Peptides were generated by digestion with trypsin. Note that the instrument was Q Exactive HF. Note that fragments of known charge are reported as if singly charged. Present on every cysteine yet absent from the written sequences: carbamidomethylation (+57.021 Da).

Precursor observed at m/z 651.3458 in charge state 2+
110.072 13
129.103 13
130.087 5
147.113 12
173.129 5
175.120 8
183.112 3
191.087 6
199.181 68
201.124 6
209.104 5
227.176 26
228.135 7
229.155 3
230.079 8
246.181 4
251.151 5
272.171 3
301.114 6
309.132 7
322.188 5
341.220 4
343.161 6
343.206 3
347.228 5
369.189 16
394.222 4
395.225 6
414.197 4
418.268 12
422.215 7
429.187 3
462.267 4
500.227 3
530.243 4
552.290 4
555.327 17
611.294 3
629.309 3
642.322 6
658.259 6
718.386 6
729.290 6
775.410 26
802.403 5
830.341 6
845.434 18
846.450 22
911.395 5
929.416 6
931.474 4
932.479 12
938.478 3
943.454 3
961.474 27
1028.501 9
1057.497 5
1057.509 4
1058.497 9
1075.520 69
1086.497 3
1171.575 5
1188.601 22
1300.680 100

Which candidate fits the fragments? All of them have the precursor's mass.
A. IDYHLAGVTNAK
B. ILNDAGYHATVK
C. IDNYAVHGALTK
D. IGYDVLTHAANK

ILNDAGYHATVK, option B. Ion types: b and y; matched: 3 for A, 13 for B, 3 for C and 2 for D.

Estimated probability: 99%
Peak annotations: {"147.113": "y1", "246.181": "y2", "347.228": "y3", "418.268": "y4", "555.327": "y5", "718.386": "y6", "775.410": "y7", "846.450": "y8", "961.474": "y9", "1075.520": "y10", "1188.601": "y11", "227.176": "b2", "341.220": "b3", "129.103": "y1-H2O", "130.087": "y1-NH3", "229.155": "y2-NH3", "943.454": "y9-H2O", "1057.509": "y10-H2O", "1058.497": "y10-NH3", "1171.575": "y11-NH3", "199.181": "a2", "173.129": "int(TV-CO)", "183.112": "int(TV-H2O)", "201.124": "int(TV)", "209.104": "int(HA)", "228.135": "int(LN)", "230.079": "int(ND)", "301.114": "int(NDA)", "343.161": "int(LND)", "414.197": "int(LNDA)", "429.187": "int(AGYH)", "110.072": "Imm-H"}